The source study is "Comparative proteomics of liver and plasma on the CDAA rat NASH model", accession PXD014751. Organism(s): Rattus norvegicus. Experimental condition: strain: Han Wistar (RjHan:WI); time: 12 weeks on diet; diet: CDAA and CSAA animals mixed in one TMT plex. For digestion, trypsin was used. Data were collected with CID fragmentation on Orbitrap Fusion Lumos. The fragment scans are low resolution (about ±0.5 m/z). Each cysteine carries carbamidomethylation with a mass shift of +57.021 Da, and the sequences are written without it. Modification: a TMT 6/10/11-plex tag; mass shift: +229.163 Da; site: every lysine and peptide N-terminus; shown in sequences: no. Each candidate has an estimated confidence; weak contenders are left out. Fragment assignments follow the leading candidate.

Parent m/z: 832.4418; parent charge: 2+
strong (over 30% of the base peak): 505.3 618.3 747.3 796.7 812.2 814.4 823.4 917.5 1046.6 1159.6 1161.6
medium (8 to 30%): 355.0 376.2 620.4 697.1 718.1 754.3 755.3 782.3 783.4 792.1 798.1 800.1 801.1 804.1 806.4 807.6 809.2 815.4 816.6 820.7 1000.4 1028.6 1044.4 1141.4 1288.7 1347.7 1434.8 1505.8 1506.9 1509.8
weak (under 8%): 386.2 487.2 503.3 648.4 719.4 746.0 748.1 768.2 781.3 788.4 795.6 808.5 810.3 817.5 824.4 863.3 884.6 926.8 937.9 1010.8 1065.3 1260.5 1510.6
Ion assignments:
ion	m/z
b9	1159.6
b4	618.3
y2	505.3
y7	1046.6
precursor-H2O²⁺	823.4
y6	917.5
b5	747.3
y8	1161.6
y7-H2O	1028.6
b10	1288.7
y3	620.4
y1 or a2	376.2
y10	1347.7
a6	806.4
b8	1044.4
b3	503.3
b2-H2O	386.2
a5	719.4
Proposed peptide: SSVDESPLDEK
Confidence in the match: very strong, 99%
Modified residues: only the fixed ones | Chemical formula: C65[13C]8H120N14[15N]2O27 | Theoretical neutral mass: 1662.8718 Da | Precursor error: -1.6 ppm | Intensity explained: 53% | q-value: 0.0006 | Observed mass: 1662.869 Da